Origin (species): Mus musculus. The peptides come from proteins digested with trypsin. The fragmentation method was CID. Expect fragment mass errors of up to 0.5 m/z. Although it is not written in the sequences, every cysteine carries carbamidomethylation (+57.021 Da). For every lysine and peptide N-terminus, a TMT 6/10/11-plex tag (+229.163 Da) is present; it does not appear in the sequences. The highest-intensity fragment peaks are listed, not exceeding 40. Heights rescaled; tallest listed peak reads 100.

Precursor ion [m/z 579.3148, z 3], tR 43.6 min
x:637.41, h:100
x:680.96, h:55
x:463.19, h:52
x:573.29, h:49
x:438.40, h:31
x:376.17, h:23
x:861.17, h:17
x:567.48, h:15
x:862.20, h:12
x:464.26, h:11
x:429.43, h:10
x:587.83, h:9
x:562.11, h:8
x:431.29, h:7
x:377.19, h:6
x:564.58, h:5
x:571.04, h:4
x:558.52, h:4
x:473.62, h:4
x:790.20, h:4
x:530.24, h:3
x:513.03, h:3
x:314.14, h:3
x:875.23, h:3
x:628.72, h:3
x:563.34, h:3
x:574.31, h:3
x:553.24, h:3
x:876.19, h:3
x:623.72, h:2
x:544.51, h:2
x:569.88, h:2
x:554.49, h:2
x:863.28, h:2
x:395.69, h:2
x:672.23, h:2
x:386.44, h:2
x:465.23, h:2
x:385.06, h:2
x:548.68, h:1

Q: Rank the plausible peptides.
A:
#1 LACSEAPTDVSK [99%]

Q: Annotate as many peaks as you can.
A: [(637.41, "b10²⁺"), (680.96, "b11²⁺"), (463.19, "y2"), (573.29, "p-H2O³⁺"), (438.40, "y6²⁺"), (376.17, "y1"), (861.17, "b6"), (464.26, "y2 iso1"), (429.43, "y6-H2O²⁺ or y6-NH3²⁺"), (587.83, "b9²⁺"), (562.11, "y3"), (377.19, "y1 iso1"), (473.62, "y7²⁺"), (790.20, "b5"), (875.23, "y6")]

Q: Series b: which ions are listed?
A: b5, b6, b9, b10 and b11.

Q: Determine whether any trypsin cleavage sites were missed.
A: Count: 0.